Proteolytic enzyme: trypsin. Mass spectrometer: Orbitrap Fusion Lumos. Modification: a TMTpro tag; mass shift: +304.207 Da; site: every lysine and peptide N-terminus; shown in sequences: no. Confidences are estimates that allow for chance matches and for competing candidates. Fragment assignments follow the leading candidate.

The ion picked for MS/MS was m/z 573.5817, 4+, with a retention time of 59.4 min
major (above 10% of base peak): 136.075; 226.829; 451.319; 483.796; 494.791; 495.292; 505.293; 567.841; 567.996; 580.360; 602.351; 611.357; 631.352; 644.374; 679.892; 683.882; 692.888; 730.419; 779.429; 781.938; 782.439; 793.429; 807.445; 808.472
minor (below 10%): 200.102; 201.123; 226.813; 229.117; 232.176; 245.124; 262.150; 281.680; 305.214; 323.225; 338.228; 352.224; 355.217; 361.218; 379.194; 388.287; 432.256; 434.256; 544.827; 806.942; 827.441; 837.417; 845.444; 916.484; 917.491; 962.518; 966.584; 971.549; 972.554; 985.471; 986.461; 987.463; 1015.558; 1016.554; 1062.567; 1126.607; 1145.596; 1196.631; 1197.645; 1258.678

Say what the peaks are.
451.319 = y(1) +K | 580.360 = y(2) +E | 808.472 = y(4) +EV | 966.584 = b(3) +KND | 483.796 = b(3)^2+ | 567.841 = b(5)^2+ +PA | 611.357 = b(6)^2+ +S | 692.888 = b(7)^2+ +Y | 806.942 = b(9)^2+ +VE | 281.680 = y(2)-H2O^2+ | 602.351 = b(6)-H2O^2+ | 683.882 = b(7)-H2O^2+ | 136.075 = imm(Y) | 305.214 = tag ion | 807.445 = b(9)^2+ 13C

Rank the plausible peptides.
* KNDPASYVEVEK	very high, 99%
Further peaks fit a co-eluting peptide: RIEVADVAQAVSR [z=3] - 262.150 = y(2) | 361.218 = y(3) | 432.256 = y(4) | 631.352 = y(6) | 730.419 = y(7) | 845.444 = y(8) | 916.484 = y(9) | 1015.558 = y(10)